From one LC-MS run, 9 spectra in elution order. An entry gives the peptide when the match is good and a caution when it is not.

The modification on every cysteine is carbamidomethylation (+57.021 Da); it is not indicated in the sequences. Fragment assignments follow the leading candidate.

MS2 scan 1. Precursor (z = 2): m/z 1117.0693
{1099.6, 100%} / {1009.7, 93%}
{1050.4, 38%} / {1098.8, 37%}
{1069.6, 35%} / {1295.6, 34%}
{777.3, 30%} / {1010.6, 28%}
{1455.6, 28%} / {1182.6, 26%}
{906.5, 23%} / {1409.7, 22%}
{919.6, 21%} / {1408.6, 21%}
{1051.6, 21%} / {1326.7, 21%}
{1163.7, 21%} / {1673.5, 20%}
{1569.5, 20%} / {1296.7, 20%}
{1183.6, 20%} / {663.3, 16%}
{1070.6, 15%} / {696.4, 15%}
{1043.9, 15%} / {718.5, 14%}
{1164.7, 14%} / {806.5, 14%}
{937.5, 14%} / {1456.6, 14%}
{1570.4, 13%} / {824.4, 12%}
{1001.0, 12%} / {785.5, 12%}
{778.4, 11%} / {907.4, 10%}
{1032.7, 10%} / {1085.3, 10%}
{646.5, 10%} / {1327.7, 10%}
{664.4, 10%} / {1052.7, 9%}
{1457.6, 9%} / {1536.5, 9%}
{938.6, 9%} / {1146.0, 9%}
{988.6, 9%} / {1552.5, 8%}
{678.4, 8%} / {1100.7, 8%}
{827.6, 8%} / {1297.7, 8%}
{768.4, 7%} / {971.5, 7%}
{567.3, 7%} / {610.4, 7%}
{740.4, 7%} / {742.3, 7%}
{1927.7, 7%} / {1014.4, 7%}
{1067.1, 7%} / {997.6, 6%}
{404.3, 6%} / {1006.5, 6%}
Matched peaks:
y6 663.3
y7 777.3
y8 906.5
y9 1069.6
y10 1182.6
y11 1295.6
y12 1408.6
y17++ 1009.7
y18++ 1067.1
b6 696.4
b7 824.4
b8 937.5
b9 1050.4
b10 1163.7
b11 1326.7
b12 1455.6
b13++ 785.5
b6-H2O 678.4
b7-H2O 806.5
b8-H2O 919.6
y7 isotope 778.4
y8 isotope 907.4
b8 isotope 938.6
b9 isotope 1051.6
y9 isotope 1070.6
b10 isotope 1164.7
y10 isotope 1183.6
y11 isotope 1296.7
b11 isotope 1327.7
y12 isotope 1409.7
b12 isotope 1456.6
Best hit: VDSQEHKIILYENPNFTGK at M+1 (confident)

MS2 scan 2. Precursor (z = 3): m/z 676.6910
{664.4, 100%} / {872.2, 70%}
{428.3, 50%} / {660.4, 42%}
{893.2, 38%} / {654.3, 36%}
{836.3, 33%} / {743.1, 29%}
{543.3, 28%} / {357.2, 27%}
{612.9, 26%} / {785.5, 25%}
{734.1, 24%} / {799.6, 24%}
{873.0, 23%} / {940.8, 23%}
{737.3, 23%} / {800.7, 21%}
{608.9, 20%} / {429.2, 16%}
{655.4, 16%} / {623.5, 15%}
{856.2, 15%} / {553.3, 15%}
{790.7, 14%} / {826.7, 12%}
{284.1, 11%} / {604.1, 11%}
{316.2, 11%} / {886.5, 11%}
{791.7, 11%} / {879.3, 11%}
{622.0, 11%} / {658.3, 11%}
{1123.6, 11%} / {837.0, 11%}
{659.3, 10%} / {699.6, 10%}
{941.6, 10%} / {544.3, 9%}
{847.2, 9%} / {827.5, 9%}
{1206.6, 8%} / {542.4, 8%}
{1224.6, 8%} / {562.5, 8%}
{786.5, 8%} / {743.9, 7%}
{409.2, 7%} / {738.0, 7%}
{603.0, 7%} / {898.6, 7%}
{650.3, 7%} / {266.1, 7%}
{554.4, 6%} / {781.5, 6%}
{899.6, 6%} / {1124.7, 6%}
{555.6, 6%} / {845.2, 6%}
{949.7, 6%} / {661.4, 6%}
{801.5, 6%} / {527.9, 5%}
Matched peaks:
y3 357.2
y4 428.3
y5 543.3
y7 785.5
y8 886.5
y13++ 737.3
y16++ 893.2
y17++ 949.7
b11++ 622.0
b13++ 743.1
y6-H2O 654.3
b4-H2O 409.2
b7-NH3 781.5
b10-H2O 1123.6
b10-H2O++ 562.5
b11-H2O 1224.6
b11-H2O++ 612.9
b13-H2O++ 734.1
b15++ or y15++ 836.3
y4 isotope 429.2
y5 isotope 544.3
y6-H2O isotope 655.4
y7 isotope 786.5
b10-H2O isotope 1124.7
Best hit: EIIAQDKVDETLEDAPLK at M+1 (confident)

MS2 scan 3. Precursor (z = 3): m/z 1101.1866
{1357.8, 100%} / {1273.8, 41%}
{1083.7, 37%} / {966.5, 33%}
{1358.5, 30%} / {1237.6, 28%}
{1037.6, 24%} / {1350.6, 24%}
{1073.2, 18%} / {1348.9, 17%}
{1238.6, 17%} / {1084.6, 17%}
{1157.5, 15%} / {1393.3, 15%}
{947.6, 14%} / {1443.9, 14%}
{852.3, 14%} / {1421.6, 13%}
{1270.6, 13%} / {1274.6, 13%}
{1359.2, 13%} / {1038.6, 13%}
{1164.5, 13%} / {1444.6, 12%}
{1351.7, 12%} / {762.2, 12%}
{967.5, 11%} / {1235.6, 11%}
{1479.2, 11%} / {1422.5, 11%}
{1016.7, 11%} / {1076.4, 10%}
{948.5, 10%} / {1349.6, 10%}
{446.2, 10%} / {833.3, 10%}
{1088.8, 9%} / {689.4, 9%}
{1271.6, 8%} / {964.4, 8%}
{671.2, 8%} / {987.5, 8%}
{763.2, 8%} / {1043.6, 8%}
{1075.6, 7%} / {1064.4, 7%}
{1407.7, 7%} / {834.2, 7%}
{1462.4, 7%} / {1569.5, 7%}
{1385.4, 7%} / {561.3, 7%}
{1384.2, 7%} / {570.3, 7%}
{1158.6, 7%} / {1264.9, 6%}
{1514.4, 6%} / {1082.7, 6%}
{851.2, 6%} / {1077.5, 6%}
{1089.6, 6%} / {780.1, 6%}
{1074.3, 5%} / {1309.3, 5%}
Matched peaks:
y5 671.2
y8 1043.6
y10 1157.5
y11 1270.6
y19++ 1083.7
y23++ 1273.8
y24++ 1309.3
y25++ 1357.8
y26++ 1393.3
y27++ 1443.9
y28++ 1479.2
b15 1407.7
b21++ 1016.7
b22++ 1073.2
b29++ 1462.4
y26-H2O++ 1384.2
b7-H2O 570.3
y10 isotope 1158.6
y11 isotope 1271.6
Best hit: SSGLATAPAPGPERN(+0.98)HATAEDLGGCLVEYMTK (possible); or SSGLATAPAPGPER(+0.98)NHATAEDLGGCLVEYMTK (unlikely)
Too few site-determining ions to place the modification firmly.

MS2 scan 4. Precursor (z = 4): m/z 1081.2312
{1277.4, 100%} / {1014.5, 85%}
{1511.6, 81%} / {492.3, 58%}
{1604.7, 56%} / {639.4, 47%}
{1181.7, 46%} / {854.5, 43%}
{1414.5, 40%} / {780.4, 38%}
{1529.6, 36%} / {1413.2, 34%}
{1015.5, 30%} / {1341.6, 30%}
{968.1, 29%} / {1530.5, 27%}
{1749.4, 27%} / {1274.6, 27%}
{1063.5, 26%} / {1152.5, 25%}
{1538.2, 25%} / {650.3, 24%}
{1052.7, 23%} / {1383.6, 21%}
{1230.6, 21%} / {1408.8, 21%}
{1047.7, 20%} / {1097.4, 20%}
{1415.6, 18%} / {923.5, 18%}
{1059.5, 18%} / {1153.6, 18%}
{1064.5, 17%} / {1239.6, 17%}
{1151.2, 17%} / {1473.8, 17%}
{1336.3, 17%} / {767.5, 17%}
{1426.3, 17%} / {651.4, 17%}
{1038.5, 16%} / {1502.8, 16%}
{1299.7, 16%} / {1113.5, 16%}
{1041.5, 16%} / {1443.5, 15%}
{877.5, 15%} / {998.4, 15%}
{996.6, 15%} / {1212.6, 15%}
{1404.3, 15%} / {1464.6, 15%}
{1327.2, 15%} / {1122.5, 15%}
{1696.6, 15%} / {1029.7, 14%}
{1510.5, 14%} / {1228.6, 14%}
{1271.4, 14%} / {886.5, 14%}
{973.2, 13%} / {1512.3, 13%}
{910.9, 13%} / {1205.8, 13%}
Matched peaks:
y4 492.3
y5 639.4
y6 767.5
y7 854.5
y8 1014.5
y9 1113.5
y10 1299.7
y24++ 1336.3
y36+++ 1341.6
b7 780.4
b8 877.5
b14 1464.6
b26++ 1404.3
b29++ 1511.6
b30++ 1604.7
y24-H2O++ 1327.2
b10-H2O 1059.5
b29-H2O++ 1502.8
y8 isotope 1015.5
Best hit: GELSDDYPSLQAMGWDGTEVGSFHVQSGAWVCSQFPGYR at M+1 (probable)

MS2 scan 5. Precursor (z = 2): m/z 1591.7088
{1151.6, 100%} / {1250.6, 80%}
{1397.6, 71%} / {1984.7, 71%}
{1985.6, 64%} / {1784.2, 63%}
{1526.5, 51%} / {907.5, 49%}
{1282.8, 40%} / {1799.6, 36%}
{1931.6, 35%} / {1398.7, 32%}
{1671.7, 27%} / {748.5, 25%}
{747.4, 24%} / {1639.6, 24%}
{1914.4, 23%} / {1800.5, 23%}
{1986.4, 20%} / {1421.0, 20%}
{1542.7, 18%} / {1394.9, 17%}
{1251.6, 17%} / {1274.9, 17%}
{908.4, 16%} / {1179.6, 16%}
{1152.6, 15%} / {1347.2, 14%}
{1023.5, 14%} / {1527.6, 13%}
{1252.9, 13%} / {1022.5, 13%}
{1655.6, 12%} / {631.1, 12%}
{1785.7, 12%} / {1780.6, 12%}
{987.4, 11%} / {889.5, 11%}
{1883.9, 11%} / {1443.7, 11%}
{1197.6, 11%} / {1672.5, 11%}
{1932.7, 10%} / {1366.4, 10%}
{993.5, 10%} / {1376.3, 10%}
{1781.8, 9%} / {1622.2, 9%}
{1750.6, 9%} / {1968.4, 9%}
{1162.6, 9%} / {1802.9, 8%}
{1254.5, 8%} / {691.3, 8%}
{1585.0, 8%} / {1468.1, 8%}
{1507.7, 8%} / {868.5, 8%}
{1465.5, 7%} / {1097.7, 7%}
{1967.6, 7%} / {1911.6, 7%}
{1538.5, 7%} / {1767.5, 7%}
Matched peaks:
y6 747.4
y7 907.5
y8 1022.5
y9 1151.6
y10 1250.6
y11 1397.6
y12 1526.5
y13 1639.6
y14 1799.6
y16 1984.7
y21++ 1282.8
y22++ 1347.2
y23++ 1421.0
b10 1197.6
b11 1254.5
b13 1542.7
b14 1655.6
b16 1931.6
y24-H2O++ 1468.1
b10-H2O 1179.6
b15-NH3 1767.5
y7 isotope 908.4
y9 isotope 1152.6
y10 isotope 1251.6
y11 isotope 1398.7
y12 isotope 1527.6
y14 isotope 1800.5
b16 isotope 1932.7
y16 isotope 1985.6
Best hit: IDIFEGCNFTGQCLEFVEDCPFLQSR at M+1 (confident)

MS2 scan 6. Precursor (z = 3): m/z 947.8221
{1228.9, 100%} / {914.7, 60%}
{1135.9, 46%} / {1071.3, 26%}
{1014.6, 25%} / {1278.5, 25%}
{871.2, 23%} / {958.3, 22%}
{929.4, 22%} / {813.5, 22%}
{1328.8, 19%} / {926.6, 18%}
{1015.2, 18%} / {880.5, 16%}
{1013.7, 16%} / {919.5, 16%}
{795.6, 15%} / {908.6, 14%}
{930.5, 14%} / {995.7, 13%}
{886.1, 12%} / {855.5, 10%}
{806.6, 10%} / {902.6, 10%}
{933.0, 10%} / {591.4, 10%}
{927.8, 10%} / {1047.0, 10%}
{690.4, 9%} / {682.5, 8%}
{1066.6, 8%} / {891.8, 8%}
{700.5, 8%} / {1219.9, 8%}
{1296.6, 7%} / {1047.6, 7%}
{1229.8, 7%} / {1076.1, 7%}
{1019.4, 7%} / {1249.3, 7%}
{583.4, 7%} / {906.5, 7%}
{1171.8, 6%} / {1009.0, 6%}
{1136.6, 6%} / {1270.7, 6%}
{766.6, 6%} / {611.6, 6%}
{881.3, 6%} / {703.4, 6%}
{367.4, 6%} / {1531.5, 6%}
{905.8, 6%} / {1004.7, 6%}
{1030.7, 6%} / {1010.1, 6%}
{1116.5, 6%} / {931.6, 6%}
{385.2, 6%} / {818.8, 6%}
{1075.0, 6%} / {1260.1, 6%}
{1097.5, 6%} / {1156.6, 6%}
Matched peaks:
y12++ 806.6
y13++ 871.2
y14++ 914.7
y15++ 958.3
y17++ 1071.3
y18++ 1135.9
y19++ 1228.9
y20++ 1278.5
y21++ 1328.8
b4 385.2
b6 700.5
b7 813.5
b8 926.6
b9 1013.7
b4-H2O 367.4
b6-H2O 682.5
b7-H2O 795.6
b8-H2O 908.6
b9-H2O 995.7
b8 isotope 927.8
Best hit: ALTVWELISSEYFTEEQRQELLR at M+1 (probable); or ALTVWELISSEYFTEEQRQ(+0.98)ELLR (unlikely)
Deamidation and a 13C precursor both add about 1 Da.

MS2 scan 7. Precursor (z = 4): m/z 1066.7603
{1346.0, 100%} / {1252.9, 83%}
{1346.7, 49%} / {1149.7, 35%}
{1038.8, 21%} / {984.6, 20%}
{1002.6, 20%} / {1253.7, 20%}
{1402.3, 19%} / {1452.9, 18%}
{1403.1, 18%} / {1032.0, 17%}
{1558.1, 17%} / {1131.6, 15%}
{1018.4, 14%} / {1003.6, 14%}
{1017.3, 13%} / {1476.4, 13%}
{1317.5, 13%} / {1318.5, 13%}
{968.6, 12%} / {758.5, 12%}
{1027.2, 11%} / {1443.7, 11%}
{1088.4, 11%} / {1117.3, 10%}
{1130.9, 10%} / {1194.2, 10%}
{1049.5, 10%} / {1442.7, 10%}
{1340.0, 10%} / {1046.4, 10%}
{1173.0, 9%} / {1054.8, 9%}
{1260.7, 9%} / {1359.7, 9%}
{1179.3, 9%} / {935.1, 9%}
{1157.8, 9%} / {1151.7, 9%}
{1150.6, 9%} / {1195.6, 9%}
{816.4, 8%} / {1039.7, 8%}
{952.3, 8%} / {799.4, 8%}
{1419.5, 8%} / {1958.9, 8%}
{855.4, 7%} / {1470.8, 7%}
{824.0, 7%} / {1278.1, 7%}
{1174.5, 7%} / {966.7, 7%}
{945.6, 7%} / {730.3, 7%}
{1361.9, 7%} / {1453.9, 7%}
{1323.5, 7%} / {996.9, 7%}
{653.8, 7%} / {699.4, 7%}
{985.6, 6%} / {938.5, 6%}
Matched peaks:
y16++ 952.3
y19++ 1130.9
y21++ 1252.9
y22++ 1317.5
y23++ 1346.0
y24++ 1402.3
y24+++ 935.1
y25++ 1452.9
y27++ 1558.1
y31+++ 1179.3
b7 816.4
b10 1149.7
b12 1359.7
b7-NH3 799.4
b10-H2O 1131.6
b13-H2O 1442.7
b9 or b18++ 1002.6
b13-NH3 or y25-H2O++ 1443.7
b10 isotope 1150.6
Best hit: WGQEEVSSVFPLTLGEPFEVEVSADTEHFHIYAQEQK at M+1 (unlikely); or WGQEEVSSVFPLTLGEPFEVEVSADTEHFHIYAQEQ(+0.98)K (unlikely); or WGQEEVSSVFPLTLGEPFEVEVSADTEHFHIYAQ(+0.98)EQK (unlikely)

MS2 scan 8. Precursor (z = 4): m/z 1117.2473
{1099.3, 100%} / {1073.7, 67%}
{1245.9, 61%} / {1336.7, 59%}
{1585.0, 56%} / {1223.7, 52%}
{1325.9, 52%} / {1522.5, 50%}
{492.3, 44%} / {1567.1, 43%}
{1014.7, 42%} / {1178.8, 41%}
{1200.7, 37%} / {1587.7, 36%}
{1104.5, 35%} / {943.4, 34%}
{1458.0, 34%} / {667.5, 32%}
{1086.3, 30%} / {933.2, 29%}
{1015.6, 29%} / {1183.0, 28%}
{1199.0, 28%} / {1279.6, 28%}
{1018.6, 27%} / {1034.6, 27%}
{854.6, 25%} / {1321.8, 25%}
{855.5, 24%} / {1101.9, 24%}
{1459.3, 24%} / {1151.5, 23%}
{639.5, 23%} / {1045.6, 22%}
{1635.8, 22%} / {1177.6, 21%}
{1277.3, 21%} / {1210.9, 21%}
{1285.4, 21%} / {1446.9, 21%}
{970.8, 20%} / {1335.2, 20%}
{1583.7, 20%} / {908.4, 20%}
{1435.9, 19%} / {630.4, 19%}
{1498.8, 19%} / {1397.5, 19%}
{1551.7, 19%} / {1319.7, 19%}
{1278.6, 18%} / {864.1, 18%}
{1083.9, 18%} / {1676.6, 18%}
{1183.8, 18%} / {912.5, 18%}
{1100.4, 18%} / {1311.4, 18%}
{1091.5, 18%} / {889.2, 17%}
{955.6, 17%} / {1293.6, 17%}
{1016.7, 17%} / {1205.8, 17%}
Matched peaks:
y4 492.3
y5 639.5
y19++ 1086.3
y24++ 1336.7
y26++ 1458.0
y28++ 1567.1
y39+++ 1446.9
b6 630.4
b8 908.4
b12++ 667.5
b14 1551.7
b17++ 955.6
b19++ 1034.6
b20++ 1099.3
b30++ 1583.7
b31++ 1676.6
b32+++ 1151.5
b36+++ 1325.9
Best hit: KGELSDDYPSLQAM(+15.99)GWDGTEVGSFHVQSGAWVCSQ(+0.98)FPGYR (possible); or KGELSDDYPSLQAM(+15.99)GWDGTEVGSFHVQ(+0.98)SGAWVCSQFPGYR (unlikely); or KGELSDDYPSLQAM(+15.99)GWDGTEVGSFHVQSGAWVCSQFPGYR at M+1 (unlikely)

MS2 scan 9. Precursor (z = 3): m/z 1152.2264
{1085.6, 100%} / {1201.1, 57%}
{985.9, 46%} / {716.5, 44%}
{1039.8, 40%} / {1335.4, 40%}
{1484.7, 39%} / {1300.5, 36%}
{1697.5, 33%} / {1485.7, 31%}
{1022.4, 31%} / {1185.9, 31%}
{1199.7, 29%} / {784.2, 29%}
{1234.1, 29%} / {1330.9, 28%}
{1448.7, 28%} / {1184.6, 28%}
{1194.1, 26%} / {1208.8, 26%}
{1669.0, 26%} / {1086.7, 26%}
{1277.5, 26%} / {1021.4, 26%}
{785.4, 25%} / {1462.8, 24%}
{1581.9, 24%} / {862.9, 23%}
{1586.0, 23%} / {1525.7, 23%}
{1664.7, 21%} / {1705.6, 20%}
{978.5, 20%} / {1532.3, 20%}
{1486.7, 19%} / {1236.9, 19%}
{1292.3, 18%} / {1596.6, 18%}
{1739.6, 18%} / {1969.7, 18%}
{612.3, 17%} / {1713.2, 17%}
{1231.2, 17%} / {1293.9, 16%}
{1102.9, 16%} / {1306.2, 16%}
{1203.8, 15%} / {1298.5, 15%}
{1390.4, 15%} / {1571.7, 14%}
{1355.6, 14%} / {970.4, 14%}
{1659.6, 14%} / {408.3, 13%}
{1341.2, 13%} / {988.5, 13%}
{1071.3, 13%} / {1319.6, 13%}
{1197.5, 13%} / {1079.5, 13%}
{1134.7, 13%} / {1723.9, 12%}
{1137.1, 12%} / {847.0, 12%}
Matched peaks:
y5 612.3
y7 784.2
y8 970.4
y9 1085.6
y10 1184.6
y11 1298.5
y12 1484.7
y13 1571.7
y27++ 1586.0
b10 1039.8
b18++ 985.9
b14-NH3 1581.9
y9 isotope 1086.7
y12 isotope 1485.7
Best hit: ILGWGIENGVPYWLVANSWNVDWGDNGFFK at M+1 (possible); or ILGWGIENGVPYWLVAN(+0.98)SWNVDWGDNGFFK (unlikely); or ILGWGIEN(+0.98)GVPYWLVANSWNVDWGDNGFFK (unlikely)

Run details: The sample was taken from Rattus norvegicus. The study tests whether topical eye drops of DHED, a retina-targeted prodrug of 17β-estradiol, protect visual function and the retinal proteome after optic nerve crush in ovariectomized middle-aged female Brown Norway rats. Retinas from crushed and contralateral eyes of sham-operated rats, crushed eyes of ovariectomized rats given DHED or vehicle, and retinas of young intact females as a reference were analysed by label-free shotgun proteomics. Conditions of this sample: strain: Brown Norway; material: retina. Enzyme: trypsin. The measurements were made on LTQ Orbitrap Velos. Low-resolution MS/MS; allow 0.5 m/z on fragment masses.